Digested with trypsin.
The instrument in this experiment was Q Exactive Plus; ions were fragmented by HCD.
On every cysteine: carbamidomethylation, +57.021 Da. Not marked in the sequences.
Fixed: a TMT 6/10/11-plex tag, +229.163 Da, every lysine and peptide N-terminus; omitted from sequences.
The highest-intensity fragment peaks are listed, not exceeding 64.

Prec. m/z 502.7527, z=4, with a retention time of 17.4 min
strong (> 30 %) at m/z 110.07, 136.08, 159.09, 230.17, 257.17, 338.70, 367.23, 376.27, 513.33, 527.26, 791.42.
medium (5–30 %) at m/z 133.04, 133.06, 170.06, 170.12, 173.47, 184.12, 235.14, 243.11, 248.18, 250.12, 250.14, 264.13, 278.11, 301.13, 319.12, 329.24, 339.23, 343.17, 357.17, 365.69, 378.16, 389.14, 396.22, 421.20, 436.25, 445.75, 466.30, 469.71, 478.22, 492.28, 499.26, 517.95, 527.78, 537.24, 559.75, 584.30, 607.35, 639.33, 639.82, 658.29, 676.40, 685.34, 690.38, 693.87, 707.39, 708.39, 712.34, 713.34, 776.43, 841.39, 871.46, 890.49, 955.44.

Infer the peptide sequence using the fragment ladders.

Precursor at m/z 502.7527 and 4+, hence neutral mass 2006.982 Da.

y-ion ladder, read starting at the C-terminus, from H2O plus a proton (19.018):
y1 376.27: +357.25 = K(+229.16)
y2 513.33: +137.06 = H
y3 676.40: +163.07 = Y
y4 791.42: +115.02 = D
y5 890.49: +99.07 = V
Gap from the last y ion to MH+: 1117.50 = unidentified residues

b series, N-terminal residue first, counted from a proton (1.007):
b1 367.23: +366.22 = H with the terminal +229.16
b2 527.26: +160.03 = C(+57.02)
b3 713.34: +186.08 = W
b4 841.39: +128.05 = Q
b5 955.44: +114.05 = N

Between the cleavages of b 955.44 and y 890.49, by the precursor mass: 163.07 = Y

The matched sequence, HCWQNYVDYHK, has a theoretical mass of 2006.983 Da.

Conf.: 99%
Ions assigned:
ion	m/z
y1	376.27
y2	513.33
y2^2	257.17
y3	676.40
y3^2	338.70
y4	791.42
y4^2	396.22
y5	890.49
y5^2	445.75
y7^2	584.30
b1	367.23
b1^2	184.12
b2	527.26
b2^2	264.13
b3	713.34
b3^2	357.17
b4	841.39
b4^2	421.20
b5	955.44
b5^2	478.22
b6^2	559.75
y8-H2O^2	639.33
y8-NH3^2	639.82
b5-NH3^2	469.71
b8-NH3^2	658.29
a1	339.23
a2	499.26
a3	685.34
internal QN	243.11
internal NY-CO	250.12
internal NY	278.11
internal YH	301.13
internal YVD	378.16
immonium H	110.07
immonium C(cam)	133.04
immonium Y	136.08
immonium W	159.09
tag ion	230.17